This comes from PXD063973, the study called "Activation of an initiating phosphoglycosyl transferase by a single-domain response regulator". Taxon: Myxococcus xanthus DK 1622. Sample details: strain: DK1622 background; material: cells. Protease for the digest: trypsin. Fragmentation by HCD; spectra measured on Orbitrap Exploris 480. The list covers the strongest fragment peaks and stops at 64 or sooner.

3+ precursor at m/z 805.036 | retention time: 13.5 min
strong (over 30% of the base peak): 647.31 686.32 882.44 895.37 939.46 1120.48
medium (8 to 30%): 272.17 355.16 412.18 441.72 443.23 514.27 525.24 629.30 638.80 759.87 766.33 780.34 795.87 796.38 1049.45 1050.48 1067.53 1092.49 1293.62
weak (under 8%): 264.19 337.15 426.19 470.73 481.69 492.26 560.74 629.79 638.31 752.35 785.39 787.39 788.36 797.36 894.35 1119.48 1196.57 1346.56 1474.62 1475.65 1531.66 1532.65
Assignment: RTYAC[+57.0215]QDPGAPEQGPVGDAGNPR
Posterior probability: 99%
Not ruled out: none found
Modified residues: carbamidomethylation on C5
Formula: C99H153N33O36S
Monoisotopic mass: 2412.0877 Da
Matched intensity: 85%
Protein: Uncharacterized protein (MXAN_3360, Q1D716)
Residues: 179-201
Organism: Myxococcus xanthus
Assignments: 272.17 y2 | 355.16 internal-PEQ | 412.18 internal-PEQG | 441.72 y9^2 | 443.23 y4 | 492.26 b4 | 514.27 y5 | 560.74 b10^2 | 629.30 y6 | 638.31 y13-18^2 | 638.80 y13-17^2 | 647.31 y13^2 | 686.32 y7 | 752.35 a6 | 759.87 y16^2 | 766.33 b14^2 | 780.34 b6 | 785.39 y8 | 882.44 y9 | 895.37 b7 | 939.46 y10 | 1049.45 b9 | 1050.48 y11-17 | 1067.53 y11 | 1092.49 a10 | 1120.48 b10 | 1196.57 y12 | 1293.62 y13 | 1346.56 b12 | 1474.62 b13 | 1531.66 b14